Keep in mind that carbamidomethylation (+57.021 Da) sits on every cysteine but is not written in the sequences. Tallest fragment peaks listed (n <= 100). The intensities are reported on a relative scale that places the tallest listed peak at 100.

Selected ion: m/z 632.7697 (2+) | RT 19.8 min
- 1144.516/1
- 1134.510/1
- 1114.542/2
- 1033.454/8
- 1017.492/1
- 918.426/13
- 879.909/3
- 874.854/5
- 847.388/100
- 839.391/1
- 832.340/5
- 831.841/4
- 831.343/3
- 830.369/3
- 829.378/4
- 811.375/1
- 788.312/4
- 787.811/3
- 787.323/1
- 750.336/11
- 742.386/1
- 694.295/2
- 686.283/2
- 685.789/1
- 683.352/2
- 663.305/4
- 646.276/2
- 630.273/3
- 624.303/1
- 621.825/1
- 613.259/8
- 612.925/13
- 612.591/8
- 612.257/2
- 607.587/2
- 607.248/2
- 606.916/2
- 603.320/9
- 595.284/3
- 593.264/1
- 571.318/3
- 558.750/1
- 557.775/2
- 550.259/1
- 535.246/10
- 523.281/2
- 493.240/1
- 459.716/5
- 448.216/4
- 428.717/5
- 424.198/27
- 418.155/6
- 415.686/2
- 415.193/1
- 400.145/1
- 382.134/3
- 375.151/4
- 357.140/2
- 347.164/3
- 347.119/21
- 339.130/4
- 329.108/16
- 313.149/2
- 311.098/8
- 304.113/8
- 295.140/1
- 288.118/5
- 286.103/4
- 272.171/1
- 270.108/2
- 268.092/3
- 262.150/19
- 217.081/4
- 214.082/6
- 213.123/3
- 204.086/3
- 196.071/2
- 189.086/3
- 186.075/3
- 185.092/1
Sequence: [Carbamyl]-STDAPSQSTGDR
Estimated confidence: 99%
Share of listed intensity explained: 60%; Residues whose order the peaks leave open: G10-R12
Fragment assignments: 185.092 internal PS | 189.086 internal ST | 214.082 b2-H2O | 217.081 internal TD | 270.108 internal TDA-H2O | 288.118 internal TDA | 295.140 internal PSQ-H2O | 313.149 internal PSQ | 329.108 b3-H2O | 347.119 b3 | 347.164 y3 | 400.145 b4-H2O | 415.193 y8-H2O 2+ | 415.686 y8-NH3 2+ | 418.155 b4 | 424.198 y8 2+ | 448.216 y4 | 459.716 y9 2+ | 535.246 y5 | 558.750 y11-H2O 2+ | 646.276 y6-NH3 | 663.305 y6 | 750.336 y7 | 829.378 y8-H2O | 830.369 y8-NH3 | 847.388 y8 | 918.426 y9 | 1033.454 y10 | 1134.510 y11

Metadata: Species: Homo sapiens. Recorded for this sample: strain: BT-474; material: cultured breast cancer cells; extract: full proteome, hydrophilic strong anion exchange fractionation; fraction: 7. The digesting enzyme was trypsin. Fragmentation was carried out by HCD.